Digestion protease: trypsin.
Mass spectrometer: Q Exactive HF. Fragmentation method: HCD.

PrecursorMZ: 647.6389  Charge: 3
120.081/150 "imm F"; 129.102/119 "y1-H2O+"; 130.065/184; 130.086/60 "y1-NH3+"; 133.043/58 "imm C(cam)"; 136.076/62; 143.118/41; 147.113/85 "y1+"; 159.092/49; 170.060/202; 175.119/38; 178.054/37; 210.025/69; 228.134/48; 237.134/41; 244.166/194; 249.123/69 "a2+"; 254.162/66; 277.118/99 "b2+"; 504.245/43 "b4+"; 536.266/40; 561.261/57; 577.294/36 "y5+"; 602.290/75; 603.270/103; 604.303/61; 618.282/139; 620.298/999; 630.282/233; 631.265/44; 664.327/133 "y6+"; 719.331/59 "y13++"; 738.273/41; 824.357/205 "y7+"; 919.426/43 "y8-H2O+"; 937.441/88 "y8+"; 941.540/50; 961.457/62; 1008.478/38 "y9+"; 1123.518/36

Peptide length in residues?
Residue count: 17.

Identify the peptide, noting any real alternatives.
FELNVNESALC[Carbamidomethyl]SNSTQK
ID confidence: 99%